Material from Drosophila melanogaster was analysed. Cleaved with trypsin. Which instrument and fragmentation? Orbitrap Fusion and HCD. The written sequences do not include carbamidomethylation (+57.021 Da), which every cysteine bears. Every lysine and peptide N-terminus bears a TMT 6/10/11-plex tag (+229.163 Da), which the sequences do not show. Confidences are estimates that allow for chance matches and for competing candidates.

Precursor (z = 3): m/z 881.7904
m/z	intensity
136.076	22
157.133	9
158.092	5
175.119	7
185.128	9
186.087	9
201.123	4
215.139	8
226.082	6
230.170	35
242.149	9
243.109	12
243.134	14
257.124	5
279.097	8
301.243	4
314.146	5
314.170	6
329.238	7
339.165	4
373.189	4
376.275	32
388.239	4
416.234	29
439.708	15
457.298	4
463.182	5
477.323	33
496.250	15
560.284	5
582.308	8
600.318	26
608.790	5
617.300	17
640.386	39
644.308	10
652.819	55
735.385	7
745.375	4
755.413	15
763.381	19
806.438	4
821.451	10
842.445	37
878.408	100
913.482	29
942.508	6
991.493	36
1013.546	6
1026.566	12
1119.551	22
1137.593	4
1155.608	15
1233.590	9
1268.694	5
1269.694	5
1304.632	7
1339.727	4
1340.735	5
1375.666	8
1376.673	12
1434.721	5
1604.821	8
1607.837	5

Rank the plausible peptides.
{"GEPSYDLQNAAIEIASDYTK": "99%"}

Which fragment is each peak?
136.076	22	imm Y
157.133	9	int. AI-CO
158.092	5	int. NA-CO
175.119	7	n/a
185.128	9	int. AI
186.087	9	int. NA
201.123	4	n/a
215.139	8	int. IE-CO
226.082	6	n/a
230.170	35	cleaved tag
242.149	9	int. LQ
243.109	12	int. QN
243.134	14	int. IE
257.124	5	int. NAA
279.097	8	int. YD
301.243	4	n/a
314.146	5	int. QNA
314.170	6	int. AIE
329.238	7	n/a
339.165	4	n/a
373.189	4	n/a
376.275	32	y1
388.239	4	a2
416.234	29	b2
439.708	15	n/a
457.298	4	n/a
463.182	5	int. PSYD
477.323	33	y2
496.250	15	n/a
560.284	5	n/a
582.308	8	b4-H2O
600.318	26	b4
608.790	5	n/a
617.300	17	n/a
640.386	39	y3
644.308	10	n/a
652.819	55	n/a
735.385	7	a5
745.375	4	b5-H2O
755.413	15	y4
763.381	19	b5
806.438	4	n/a
821.451	10	n/a
842.445	37	y5
878.408	100	b6
913.482	29	y6
942.508	6	n/a
991.493	36	b7
1013.546	6	n/a
1026.566	12	y7
1119.551	22	b8
1137.593	4	y8-H2O
1155.608	15	y8
1233.590	9	b9
1268.694	5	y9
1269.694	5	y9 M+1
1304.632	7	b10
1339.727	4	y10
1340.735	5	y10 M+1
1375.666	8	b11
1376.673	12	b11 M+1
1434.721	5	n/a
1604.821	8	n/a
1607.837	5	n/a

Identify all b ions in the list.
b2, b4, b5, b6, b7, b8, b9, b10 and b11.

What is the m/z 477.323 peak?
Ion y2 is the peak at m/z 477.323: the last 2 residues (TK), charge 1+.

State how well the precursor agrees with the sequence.
Taking 881.7900 as the calculated m/z, the error equals +0.5 ppm.